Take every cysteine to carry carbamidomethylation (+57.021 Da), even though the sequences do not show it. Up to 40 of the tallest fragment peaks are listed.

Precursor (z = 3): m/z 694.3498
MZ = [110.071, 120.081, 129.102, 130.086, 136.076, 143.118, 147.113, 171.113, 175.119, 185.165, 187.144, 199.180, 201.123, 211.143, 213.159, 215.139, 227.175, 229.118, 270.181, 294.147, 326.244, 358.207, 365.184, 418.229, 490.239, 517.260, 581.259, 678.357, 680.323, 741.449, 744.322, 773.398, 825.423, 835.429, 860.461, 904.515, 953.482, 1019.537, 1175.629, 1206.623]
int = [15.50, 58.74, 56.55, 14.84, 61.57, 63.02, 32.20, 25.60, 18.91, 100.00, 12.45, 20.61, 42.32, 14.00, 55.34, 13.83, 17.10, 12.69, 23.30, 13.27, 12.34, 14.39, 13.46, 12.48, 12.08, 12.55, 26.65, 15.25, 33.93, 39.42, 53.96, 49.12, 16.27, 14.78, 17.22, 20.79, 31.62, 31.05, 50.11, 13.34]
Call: GIEAGHIFQLGTIYSEAM(+15.99)K 0.99
Modifications: oxidation on M18; Molecular formula: C93H145N23O29S; Theoretical neutral mass: 2080.0299 Da; Backbone bonds with an ion: 9 of 18; Residues whose order the peaks leave open: G1-I2, E3-I7, L10-I13, S15-E16
Fragment matches: 110.07 imm. H, 120.08 imm. F, 129.10 y1-H2O, 130.09 y1-NH3, 136.08 imm. Y, 143.12 a2, 147.11 y1, 171.11 b2, 294.15 y2, 365.18 y3, 517.26 y5-CH4SO, 581.26 y5, 678.36 b7, 680.32 y6-CH4SO, 744.32 y6, 825.42 b8, 953.48 b9, 1206.62 b12-H2O

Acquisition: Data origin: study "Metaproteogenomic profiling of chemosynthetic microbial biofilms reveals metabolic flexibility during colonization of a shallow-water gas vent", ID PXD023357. The sample: organism: microbial mat metagenome (Epsilon- and Gammaproteobacteria); material: filamentous microbial biofilm; setting: shallow-water marine gas vent, about 3 m depth; extract: total protein, Laemmli buffer and urea, in-gel trypsin digest; method: label-free nanoLC-MS/MS, C18, Q Exactive HF, data-dependent acquisition. Proteolysis: trypsin.